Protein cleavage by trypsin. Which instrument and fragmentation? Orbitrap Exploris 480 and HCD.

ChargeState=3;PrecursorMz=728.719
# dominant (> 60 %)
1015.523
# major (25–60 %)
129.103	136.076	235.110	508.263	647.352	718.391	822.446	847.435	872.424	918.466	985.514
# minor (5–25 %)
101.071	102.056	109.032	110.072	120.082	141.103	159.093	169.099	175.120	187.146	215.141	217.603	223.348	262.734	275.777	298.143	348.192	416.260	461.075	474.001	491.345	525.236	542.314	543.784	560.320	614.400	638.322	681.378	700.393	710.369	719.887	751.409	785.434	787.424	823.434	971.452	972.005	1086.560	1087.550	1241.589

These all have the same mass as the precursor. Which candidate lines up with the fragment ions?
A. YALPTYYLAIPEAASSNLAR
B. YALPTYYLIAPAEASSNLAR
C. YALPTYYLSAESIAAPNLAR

Which one? B, YALPTYYLIAPAEASSNLAR. Count the b and y ions that match: 11 for A, 14 for B and 5 for C.

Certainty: confident, 99%
Interpreted peaks:
- immonium E, 102.056
- immonium Y, 136.076
- internal AP-CO, 141.103
- internal AP, 169.099
- y1, 175.120
- b2, 235.110
- internal PAE, 298.143
- b3, 348.192
- y10^2, 508.263
- internal PTYY, 525.236
- y5-H2O, 542.314
- y11^2, 543.784
- y5, 560.320
- internal PTYYL, 638.322
- y6, 647.352
- y7, 718.391
- internal PTYYLI, 751.409
- y8, 847.435
- b7, 872.424
- y9, 918.466
- b8, 985.514
- y10, 1015.523
- y11, 1086.560